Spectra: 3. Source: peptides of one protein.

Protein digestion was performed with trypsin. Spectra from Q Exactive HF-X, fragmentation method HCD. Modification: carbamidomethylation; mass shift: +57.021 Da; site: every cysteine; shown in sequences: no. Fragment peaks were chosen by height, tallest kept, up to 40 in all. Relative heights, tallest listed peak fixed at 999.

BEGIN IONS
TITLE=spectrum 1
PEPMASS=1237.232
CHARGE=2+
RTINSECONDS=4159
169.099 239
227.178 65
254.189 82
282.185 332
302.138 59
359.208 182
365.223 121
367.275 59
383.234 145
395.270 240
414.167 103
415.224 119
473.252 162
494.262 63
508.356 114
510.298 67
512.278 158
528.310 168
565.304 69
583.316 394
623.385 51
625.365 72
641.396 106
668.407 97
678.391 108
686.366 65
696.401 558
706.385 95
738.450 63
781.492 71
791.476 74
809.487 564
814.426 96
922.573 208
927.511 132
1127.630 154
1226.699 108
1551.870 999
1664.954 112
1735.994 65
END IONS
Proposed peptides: {"ILPAITEALPEVVSIIQNVNPSR": "90%"}
Peak annotations: 1551.870 [y14], 809.487 [b8], 583.316 [PAITEA internal], 282.185 [LPA internal], 395.270 [b4], 169.099 [PA internal], 922.573 [b9], 359.208 [y3], 473.252 [y4], 512.278 [PAITE internal], 1127.630 [y10], 383.234 [PAIT internal], 927.511 [y8], 415.224 [AITE internal], 508.356 [b5], 1664.954 [y15], 1226.699 [y11], 814.426 [y7], 791.476 [b8-H2O], 625.365 [PEVVSI internal], 781.492 [a8], 227.178 [b2], 1735.994 [y16], 686.366 [y6], 738.450 [b7], 367.275 [a4], 302.138 [TEA internal]

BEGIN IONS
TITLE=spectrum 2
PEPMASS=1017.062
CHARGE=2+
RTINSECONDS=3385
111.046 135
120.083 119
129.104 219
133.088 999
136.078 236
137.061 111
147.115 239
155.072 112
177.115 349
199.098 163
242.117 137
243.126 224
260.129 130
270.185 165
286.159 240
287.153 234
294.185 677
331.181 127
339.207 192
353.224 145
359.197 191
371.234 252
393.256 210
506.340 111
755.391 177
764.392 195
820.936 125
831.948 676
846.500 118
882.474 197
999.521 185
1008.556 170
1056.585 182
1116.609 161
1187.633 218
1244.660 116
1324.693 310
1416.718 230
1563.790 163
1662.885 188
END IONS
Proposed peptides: {"VGITPLQHMTYASQLVFK": "99%"}
Peak annotations: 294.185 [y2], 831.948 [y14(2+)], 1324.693 [y11], 371.234 [b4], 147.115 [y1], 136.078 [imm Y], 129.104 [a2], 1187.633 [y10], 393.256 [y3], 882.474 [y15(2+)], 764.392 [b14(2+)], 339.207 [PLQ internal], 1662.885 [y14], 1056.585 [y9], 755.391 [b14-H2O(2+)], 1008.556 [precursor-NH3(2+)], 270.185 [b3], 353.224 [b4-H2O], 820.936 [b15(2+)], 120.083 [imm F], 846.500 [b8], 506.340 [y4]

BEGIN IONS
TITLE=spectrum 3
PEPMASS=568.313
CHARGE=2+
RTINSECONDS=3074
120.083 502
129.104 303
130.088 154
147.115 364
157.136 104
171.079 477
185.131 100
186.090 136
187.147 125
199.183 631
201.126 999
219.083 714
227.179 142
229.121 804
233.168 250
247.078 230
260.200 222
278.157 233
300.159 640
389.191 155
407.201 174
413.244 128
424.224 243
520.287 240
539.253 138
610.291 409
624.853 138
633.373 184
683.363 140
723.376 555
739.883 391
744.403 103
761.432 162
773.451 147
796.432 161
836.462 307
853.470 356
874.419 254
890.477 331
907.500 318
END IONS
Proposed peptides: {"DLALLADGGYK": "99%"}
Peak annotations: 201.126 [a2], 229.121 [b2], 300.159 [b3], 199.183 [LL-CO internal], 723.376 [y7], 610.291 [y6], 147.115 [y1], 890.477 [y9-NH3], 907.500 [y9], 836.462 [y8], 129.104 [y1-H2O], 424.224 [y4], 407.201 [y4-NH3], 130.088 [y1-NH3], 227.179 [LL internal], 539.253 [y5], 413.244 [b4], 157.136 [LA-CO internal], 185.131 [LA internal]

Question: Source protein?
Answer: 23S rRNA (Uracil(1939)-C(5))-methyltransferase RlmD (rlmD, A0AAW9JQC8, Carnobacterium maltaromaticum).

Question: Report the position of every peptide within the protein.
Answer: VGITPLQHMTYASQLVFK (85-102), ILPAITEALPEVVSIIQNVNPSR (232-254), DLALLADGGYK (423-433).

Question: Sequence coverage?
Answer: Together they cover 52 out of 458 residues (11%).